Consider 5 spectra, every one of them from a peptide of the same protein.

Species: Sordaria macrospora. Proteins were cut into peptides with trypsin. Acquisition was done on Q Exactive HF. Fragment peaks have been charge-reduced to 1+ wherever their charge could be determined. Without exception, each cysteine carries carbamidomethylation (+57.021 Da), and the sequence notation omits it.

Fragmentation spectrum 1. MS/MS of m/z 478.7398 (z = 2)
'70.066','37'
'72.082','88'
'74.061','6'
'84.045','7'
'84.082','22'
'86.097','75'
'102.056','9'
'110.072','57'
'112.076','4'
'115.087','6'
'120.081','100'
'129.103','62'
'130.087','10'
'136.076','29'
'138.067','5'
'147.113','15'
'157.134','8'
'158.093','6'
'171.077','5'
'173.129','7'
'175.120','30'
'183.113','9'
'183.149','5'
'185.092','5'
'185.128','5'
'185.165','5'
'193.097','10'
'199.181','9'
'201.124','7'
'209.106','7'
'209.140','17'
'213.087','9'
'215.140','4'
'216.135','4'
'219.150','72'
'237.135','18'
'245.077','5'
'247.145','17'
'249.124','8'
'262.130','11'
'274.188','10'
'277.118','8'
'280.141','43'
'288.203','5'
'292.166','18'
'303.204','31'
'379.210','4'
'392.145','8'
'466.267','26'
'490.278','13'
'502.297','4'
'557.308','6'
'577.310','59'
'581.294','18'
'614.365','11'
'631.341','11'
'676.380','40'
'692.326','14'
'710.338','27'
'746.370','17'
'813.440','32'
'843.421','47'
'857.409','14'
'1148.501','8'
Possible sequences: {"VFEDYK(+27.99)K": 0.90}
Peak identities:
'70.066','37' n/a
'72.082','88' immonium V
'74.061','6' n/a
'84.045','7' immonium E-H2O
'84.082','22' immonium K-NH3
'86.097','75' n/a
'102.056','9' immonium E
'110.072','57' n/a
'112.076','4' n/a
'115.087','6' n/a
'120.081','100' immonium F
'129.103','62' y1-H2O
'130.087','10' y1-NH3
'136.076','29' immonium Y
'138.067','5' n/a
'147.113','15' y1
'157.134','8' n/a
'158.093','6' n/a
'171.077','5' n/a
'173.129','7' n/a
'175.120','30' n/a
'183.113','9' n/a
'183.149','5' n/a
'185.092','5' n/a
'185.128','5' n/a
'185.165','5' n/a
'193.097','10' n/a
'199.181','9' n/a
'201.124','7' n/a
'209.106','7' n/a
'209.140','17' n/a
'213.087','9' n/a
'215.140','4' n/a
'216.135','4' n/a
'219.150','72' a2
'237.135','18' n/a
'245.077','5' n/a
'247.145','17' b2
'249.124','8' n/a
'262.130','11' n/a
'274.188','10' n/a
'277.118','8' n/a
'280.141','43' n/a
'288.203','5' n/a
'292.166','18' n/a
'303.204','31' y2
'379.210','4' n/a
'392.145','8' int FED
'466.267','26' y3
'490.278','13' n/a
'502.297','4' n/a
'557.308','6' n/a
'577.310','59' n/a
'581.294','18' y4
'614.365','11' n/a
'631.341','11' n/a
'676.380','40' n/a
'692.326','14' y5-H2O
'710.338','27' y5
'746.370','17' n/a
'813.440','32' n/a
'843.421','47' n/a
'857.409','14' y6
'1148.501','8' n/a

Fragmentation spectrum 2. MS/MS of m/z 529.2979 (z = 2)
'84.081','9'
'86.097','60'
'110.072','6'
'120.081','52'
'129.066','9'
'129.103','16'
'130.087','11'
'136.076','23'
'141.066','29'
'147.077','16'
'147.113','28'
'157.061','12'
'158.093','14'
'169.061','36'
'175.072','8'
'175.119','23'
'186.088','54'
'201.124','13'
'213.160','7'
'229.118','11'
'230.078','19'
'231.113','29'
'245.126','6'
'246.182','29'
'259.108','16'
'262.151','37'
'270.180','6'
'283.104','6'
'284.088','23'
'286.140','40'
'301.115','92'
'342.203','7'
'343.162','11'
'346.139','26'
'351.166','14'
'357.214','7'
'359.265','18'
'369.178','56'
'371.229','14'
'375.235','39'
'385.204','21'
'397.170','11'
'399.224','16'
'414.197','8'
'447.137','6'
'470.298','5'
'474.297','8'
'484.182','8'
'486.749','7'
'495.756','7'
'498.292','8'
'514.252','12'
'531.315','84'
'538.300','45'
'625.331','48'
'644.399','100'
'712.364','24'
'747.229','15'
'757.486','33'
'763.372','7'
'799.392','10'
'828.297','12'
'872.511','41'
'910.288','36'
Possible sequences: {"ANDLLGDIVK": 0.99}
Peak identities:
'84.081','9' immonium K-NH3
'86.097','60' immonium L/I
'110.072','6' n/a
'120.081','52' n/a
'129.066','9' n/a
'129.103','16' y1-H2O
'130.087','11' y1-NH3
'136.076','23' n/a
'141.066','29' n/a
'147.077','16' n/a
'147.113','28' y1
'157.061','12' n/a
'158.093','14' a2
'169.061','36' b2-NH3
'175.072','8' n/a
'175.119','23' n/a
'186.088','54' b2
'201.124','13' int DL-CO
'213.160','7' int IV
'229.118','11' int DL
'230.078','19' int ND
'231.113','29' n/a
'245.126','6' n/a
'246.182','29' y2
'259.108','16' n/a
'262.151','37' n/a
'270.180','6' n/a
'283.104','6' b3-H2O
'284.088','23' b3-NH3
'286.140','40' int LGD
'301.115','92' b3
'342.203','7' int DLL
'343.162','11' int NDL
'346.139','26' n/a
'351.166','14' n/a
'357.214','7' n/a
'359.265','18' y3
'369.178','56' n/a
'371.229','14' n/a
'375.235','39' n/a
'385.204','21' n/a
'397.170','11' b4-NH3
'399.224','16' int DLLG
'414.197','8' b4
'447.137','6' n/a
'470.298','5' n/a
'474.297','8' y4
'484.182','8' n/a
'486.749','7' n/a
'495.756','7' n/a
'498.292','8' n/a
'514.252','12' n/a
'531.315','84' y5
'538.300','45' n/a
'625.331','48' n/a
'644.399','100' y6
'712.364','24' n/a
'747.229','15' n/a
'757.486','33' y7
'763.372','7' n/a
'799.392','10' n/a
'828.297','12' n/a
'872.511','41' y8
'910.288','36' n/a

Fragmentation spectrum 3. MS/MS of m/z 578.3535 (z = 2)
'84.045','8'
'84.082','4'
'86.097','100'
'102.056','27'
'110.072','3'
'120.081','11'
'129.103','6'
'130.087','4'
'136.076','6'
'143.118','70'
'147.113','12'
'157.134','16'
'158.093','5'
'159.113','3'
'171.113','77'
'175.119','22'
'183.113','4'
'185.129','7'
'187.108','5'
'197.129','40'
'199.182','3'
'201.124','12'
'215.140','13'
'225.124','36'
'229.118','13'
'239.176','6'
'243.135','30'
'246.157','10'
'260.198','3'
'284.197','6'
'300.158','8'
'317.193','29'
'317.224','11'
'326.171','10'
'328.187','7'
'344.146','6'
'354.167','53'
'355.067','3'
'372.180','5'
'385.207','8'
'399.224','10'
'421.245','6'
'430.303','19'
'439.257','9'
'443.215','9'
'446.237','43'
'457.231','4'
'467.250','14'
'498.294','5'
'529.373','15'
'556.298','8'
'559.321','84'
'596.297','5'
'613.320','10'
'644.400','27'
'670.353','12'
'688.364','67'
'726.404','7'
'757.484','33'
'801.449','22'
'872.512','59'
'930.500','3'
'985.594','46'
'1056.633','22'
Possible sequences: {"VALDIDVLGIK": 0.99}
Peak identities:
'84.045','8' n/a
'84.082','4' immonium K-NH3
'86.097','100' immonium L/I
'102.056','27' n/a
'110.072','3' n/a
'120.081','11' n/a
'129.103','6' y1-H2O
'130.087','4' y1-NH3
'136.076','6' n/a
'143.118','70' a2
'147.113','12' y1
'157.134','16' int AL-CO
'158.093','5' n/a
'159.113','3' n/a
'171.113','77' b2
'175.119','22' n/a
'183.113','4' n/a
'185.129','7' int AL
'187.108','5' n/a
'197.129','40' n/a
'199.182','3' n/a
'201.124','12' int LD-CO
'215.140','13' n/a
'225.124','36' n/a
'229.118','13' int LD
'239.176','6' n/a
'243.135','30' n/a
'246.157','10' n/a
'260.198','3' y2
'284.197','6' b3
'300.158','8' int ALD
'317.193','29' n/a
'317.224','11' n/a
'326.171','10' n/a
'328.187','7' int IDV
'344.146','6' int DID
'354.167','53' n/a
'355.067','3' n/a
'372.180','5' n/a
'385.207','8' int DVLG
'399.224','10' b4
'421.245','6' n/a
'430.303','19' y4
'439.257','9' n/a
'443.215','9' int DIDV
'446.237','43' n/a
'457.231','4' int LDID
'467.250','14' n/a
'498.294','5' n/a
'529.373','15' y5
'556.298','8' n/a
'559.321','84' n/a
'596.297','5' n/a
'613.320','10' n/a
'644.400','27' y6
'670.353','12' n/a
'688.364','67' n/a
'726.404','7' b7
'757.484','33' y7
'801.449','22' n/a
'872.512','59' y8
'930.500','3' n/a
'985.594','46' y9
'1056.633','22' y10

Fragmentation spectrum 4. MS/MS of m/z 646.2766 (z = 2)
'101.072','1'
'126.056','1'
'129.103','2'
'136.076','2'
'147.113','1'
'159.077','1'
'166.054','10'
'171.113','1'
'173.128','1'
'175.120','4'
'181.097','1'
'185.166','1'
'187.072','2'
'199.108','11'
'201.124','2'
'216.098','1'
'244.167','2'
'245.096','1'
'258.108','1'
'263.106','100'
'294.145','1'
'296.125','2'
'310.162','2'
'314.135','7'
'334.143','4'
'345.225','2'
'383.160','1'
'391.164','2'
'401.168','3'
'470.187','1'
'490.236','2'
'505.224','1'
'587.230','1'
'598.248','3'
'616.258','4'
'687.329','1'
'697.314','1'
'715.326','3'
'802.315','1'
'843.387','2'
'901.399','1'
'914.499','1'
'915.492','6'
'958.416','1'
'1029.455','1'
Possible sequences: {"ADPTDSSQVGAPM(+15.99)": 0.99}
Peak identities:
'101.072','1' immonium Q
'126.056','1' n/a
'129.103','2' n/a
'136.076','2' n/a
'147.113','1' n/a
'159.077','1' a2
'166.054','10' y1
'171.113','1' n/a
'173.128','1' n/a
'175.120','4' n/a
'181.097','1' n/a
'185.166','1' n/a
'187.072','2' b2
'199.108','11' y2-CH4SO
'201.124','2' n/a
'216.098','1' int SQ
'244.167','2' n/a
'245.096','1' y2-H2O
'258.108','1' n/a
'263.106','100' y2
'294.145','1' n/a
'296.125','2' int DPT-H2O
'310.162','2' n/a
'314.135','7' int DPT
'334.143','4' y3
'345.225','2' n/a
'383.160','1' n/a
'391.164','2' y4
'401.168','3' int PTDS
'470.187','1' n/a
'490.236','2' y5
'505.224','1' n/a
'587.230','1' b6
'598.248','3' n/a
'616.258','4' int PTDSSQ
'687.329','1' n/a
'697.314','1' n/a
'715.326','3' n/a
'802.315','1' b8
'843.387','2' y9-CH4SO
'901.399','1' b9
'914.499','1' n/a
'915.492','6' n/a
'958.416','1' b10
'1029.455','1' b11

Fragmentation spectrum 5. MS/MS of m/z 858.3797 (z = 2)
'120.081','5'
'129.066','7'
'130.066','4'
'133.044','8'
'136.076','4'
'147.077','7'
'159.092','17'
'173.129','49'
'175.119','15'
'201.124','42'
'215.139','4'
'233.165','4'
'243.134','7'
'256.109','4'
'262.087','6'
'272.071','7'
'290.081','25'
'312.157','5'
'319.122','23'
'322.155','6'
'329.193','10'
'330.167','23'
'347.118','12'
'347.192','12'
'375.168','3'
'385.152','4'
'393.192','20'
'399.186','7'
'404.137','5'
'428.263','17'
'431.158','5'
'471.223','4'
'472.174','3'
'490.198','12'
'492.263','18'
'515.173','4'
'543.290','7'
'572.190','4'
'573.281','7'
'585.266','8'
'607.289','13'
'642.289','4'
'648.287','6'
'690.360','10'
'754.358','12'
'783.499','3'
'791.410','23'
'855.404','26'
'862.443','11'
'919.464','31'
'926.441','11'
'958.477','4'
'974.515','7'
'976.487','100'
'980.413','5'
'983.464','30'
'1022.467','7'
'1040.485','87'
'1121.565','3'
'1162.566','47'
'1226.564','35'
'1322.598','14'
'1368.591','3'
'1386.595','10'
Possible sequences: {"SLECWGGATFDVAM(+15.99)R": 0.99}
Peak identities:
'120.081','5' immonium F
'129.066','7' int GA
'130.066','4' n/a
'133.044','8' immonium C(cam)
'136.076','4' n/a
'147.077','7' n/a
'159.092','17' immonium W
'173.129','49' a2
'175.119','15' y1
'201.124','42' b2
'215.139','4' int LE-CO
'233.165','4' n/a
'243.134','7' int LE
'256.109','4' n/a
'262.087','6' int EC-CO
'272.071','7' int EC-H2O
'290.081','25' int EC
'312.157','5' b3-H2O
'319.122','23' int CW-CO
'322.155','6' y2
'329.193','10' y3-CH4SO
'330.167','23' b3
'347.118','12' int CW
'347.192','12' n/a
'375.168','3' n/a
'385.152','4' n/a
'393.192','20' y3
'399.186','7' n/a
'404.137','5' int CWG
'428.263','17' y4-CH4SO
'431.158','5' n/a
'471.223','4' n/a
'472.174','3' n/a
'490.198','12' b4
'492.263','18' y4
'515.173','4' n/a
'543.290','7' y5-CH4SO
'572.190','4' n/a
'573.281','7' n/a
'585.266','8' n/a
'607.289','13' y5
'642.289','4' n/a
'648.287','6' n/a
'690.360','10' y6-CH4SO
'754.358','12' y6
'783.499','3' n/a
'791.410','23' y7-CH4SO
'855.404','26' y7
'862.443','11' y8-CH4SO
'919.464','31' y9-CH4SO
'926.441','11' y8
'958.477','4' n/a
'974.515','7' n/a
'976.487','100' y10-CH4SO
'980.413','5' n/a
'983.464','30' y9
'1022.467','7' y10-H2O
'1040.485','87' y10
'1121.565','3' n/a
'1162.566','47' y11-CH4SO
'1226.564','35' y11
'1322.598','14' y12-CH4SO
'1368.591','3' y12-H2O
'1386.595','10' y12

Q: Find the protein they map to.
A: Pyruvate carboxylase (SMACR_05967, A0A8S8ZUM7).

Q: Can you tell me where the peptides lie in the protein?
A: SLECWGGATFDVAMR (576-590), VALDIDVLGIK (703-713), ANDLLGDIVK (867-876), VFEDYKK (985-991), ADPTDSSQVGAPM (1074-1086).

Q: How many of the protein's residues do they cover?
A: 56 of 1153 residues, which is 5%.